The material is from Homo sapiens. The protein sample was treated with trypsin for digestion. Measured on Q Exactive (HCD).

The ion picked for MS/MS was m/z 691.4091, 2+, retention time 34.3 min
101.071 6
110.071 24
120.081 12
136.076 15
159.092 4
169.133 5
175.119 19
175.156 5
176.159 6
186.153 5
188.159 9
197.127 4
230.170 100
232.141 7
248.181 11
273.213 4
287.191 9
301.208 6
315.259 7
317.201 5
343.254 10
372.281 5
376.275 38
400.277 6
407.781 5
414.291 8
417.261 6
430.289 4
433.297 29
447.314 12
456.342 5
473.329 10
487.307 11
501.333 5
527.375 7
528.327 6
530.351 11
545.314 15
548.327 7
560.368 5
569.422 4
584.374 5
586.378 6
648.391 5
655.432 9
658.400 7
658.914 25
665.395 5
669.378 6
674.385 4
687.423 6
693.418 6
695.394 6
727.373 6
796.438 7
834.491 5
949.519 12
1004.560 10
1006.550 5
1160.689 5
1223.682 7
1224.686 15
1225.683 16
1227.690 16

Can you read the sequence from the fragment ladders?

The neutral mass of the precursor (m/z 691.4091, 2+) is 1380.804 Da.

y ladder, read from the C-terminal end, beginning with water plus a proton (19.018):
y1 376.275: +357.257 = K(+229.16)
y2 433.297: +57.022 = G
y3 548.327: +115.030 = D
y4 695.394: +147.067 = F
y5 796.438: +101.044 = T
From the final y ion to the full peptide (MH+): 585.37 = an unread stretch

b ions: N-terminus first, starting mass one proton (1.007):
b1 287.191: +286.184 = G with the terminal +229.16
b2 400.277: +113.086 = L/I
b3 487.307: +87.030 = S
b4 586.378: +99.071 = V
b5 687.423: +101.045 = T
b6 834.491: +147.068 = F
b7 949.519: +115.028 = D
Mass difference, last b ion to MH+ minus H2O: 414.28 = tentatively G + K(+229.16), order unknown

The assignment is [TMT6plex]-GLSVTFDGK[TMT6plex], and calculation gives its mass as 1380.802 Da. Caveat: nothing in these steps tells L from I.

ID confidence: 99%
Peaks accounted for:
376.275	y1
433.297	y2
548.327	y3
695.394	y4
796.438	y5
287.191	b1
400.277	b2
487.307	b3
586.378	b4
687.423	b5
834.491	b6
949.519	b7
372.281	a2
120.081	F immonium
230.170	tag ion